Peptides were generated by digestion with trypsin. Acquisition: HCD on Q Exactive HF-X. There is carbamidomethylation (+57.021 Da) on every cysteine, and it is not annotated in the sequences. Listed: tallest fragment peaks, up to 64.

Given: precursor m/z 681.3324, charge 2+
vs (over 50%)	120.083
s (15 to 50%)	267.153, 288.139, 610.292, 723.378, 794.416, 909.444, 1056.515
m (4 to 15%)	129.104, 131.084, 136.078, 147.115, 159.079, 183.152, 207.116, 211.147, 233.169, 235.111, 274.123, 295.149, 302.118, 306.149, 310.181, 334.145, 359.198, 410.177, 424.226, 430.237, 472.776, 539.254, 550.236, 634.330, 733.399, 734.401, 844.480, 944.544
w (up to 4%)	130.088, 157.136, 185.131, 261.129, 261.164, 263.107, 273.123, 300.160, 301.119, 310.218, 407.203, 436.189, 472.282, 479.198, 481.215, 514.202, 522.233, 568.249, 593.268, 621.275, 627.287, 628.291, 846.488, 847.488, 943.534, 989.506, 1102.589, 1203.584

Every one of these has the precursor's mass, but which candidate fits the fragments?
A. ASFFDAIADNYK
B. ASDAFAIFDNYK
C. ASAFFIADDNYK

Select A (ASFFDAIADNYK). Matched b and y ions per candidate: 13 for A, 6 for B and 6 for C.

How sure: high
Matched peaks: 120.083: F immonium; 129.104: y1-H2O; 130.088: y1-NH3; 131.084: a2; 136.078: Y immonium; 147.115: y1; 157.136: internal-AI-CO; 159.079: b2; 185.131: internal-AI; 207.116: internal-SF-CO; 235.111: internal-SF; 263.107: internal-FD; 267.153: internal-FF-CO; 288.139: b3-H2O; 295.149: internal-FF; 300.160: internal-DAI; 301.119: internal-ADN; 306.149: b3; 310.181: y2; 334.145: internal-FDA; 407.203: y3-NH3; 410.177: internal-FFD; 424.226: y3; 481.215: internal-FFDA; 539.254: y4; 550.236: b5-H2O; 568.249: b5; 593.268: y5-NH3; 610.292: y5; 621.275: b6-H2O; 723.378: y6; 794.416: y7; 909.444: y8; 1056.515: y9; 1203.584: y10